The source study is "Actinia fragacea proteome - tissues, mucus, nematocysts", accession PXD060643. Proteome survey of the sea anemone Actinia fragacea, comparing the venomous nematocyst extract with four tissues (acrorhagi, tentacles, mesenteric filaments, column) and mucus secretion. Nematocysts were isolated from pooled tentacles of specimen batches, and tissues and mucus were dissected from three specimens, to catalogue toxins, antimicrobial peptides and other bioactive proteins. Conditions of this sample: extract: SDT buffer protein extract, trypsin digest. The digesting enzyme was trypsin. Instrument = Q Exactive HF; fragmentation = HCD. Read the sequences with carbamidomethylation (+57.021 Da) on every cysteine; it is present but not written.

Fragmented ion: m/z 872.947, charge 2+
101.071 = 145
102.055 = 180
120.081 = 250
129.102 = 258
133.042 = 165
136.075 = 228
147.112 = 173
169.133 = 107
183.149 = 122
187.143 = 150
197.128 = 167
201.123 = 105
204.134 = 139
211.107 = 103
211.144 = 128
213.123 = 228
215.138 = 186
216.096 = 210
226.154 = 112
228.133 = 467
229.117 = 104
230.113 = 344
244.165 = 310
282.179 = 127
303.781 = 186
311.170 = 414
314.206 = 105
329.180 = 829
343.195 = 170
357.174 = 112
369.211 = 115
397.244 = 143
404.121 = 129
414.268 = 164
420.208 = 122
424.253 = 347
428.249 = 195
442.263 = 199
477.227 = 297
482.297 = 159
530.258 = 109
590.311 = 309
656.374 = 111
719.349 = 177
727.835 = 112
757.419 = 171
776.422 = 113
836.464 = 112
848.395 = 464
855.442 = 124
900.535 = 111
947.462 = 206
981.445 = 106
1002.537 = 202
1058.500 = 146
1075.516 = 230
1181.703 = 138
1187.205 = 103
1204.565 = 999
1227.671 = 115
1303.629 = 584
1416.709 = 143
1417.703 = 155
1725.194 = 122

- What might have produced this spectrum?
  - INTLVEQVEELGSEGK	0.99

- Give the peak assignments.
  y11 (1204.565) | b3 (329.180) | y12 (1303.629) | b2 (228.133) | y8 (848.395) | b3-H2O (311.170) | b4-H2O (424.253) | y6 (590.311) | y5 (477.227) | y1-H2O (129.102) | y10 (1075.516) | int. NT (216.096) | y9 (947.462) | b4 (442.263) | int. NTLV (428.249) | int. TL (215.138) | Imm-E (102.055) | y7 (719.349) | y1 (147.112) | int. TL-H2O (197.128) | a4 (414.268) | y13 iso1 (1417.703) | int. TL-CO (187.143) | y10-NH3 (1058.500) | Imm-Q (101.071) | y13 (1416.709) | y2 (204.134) | y4 (420.208) | int. VEQ (357.174) | int. VE-CO (201.123) | int. TLV (314.206) | int. VE (229.117) | b2-NH3 (211.107)

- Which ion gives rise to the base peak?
  m/z 1204.565 is labelled y11, which refers to the last 11 residues (EQVEELGSEGK), charge 1+.

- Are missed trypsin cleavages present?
  None.

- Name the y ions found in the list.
  y1, y2, y4, y5, y6, y7, y8, y9, y10, y11, y12 and y13.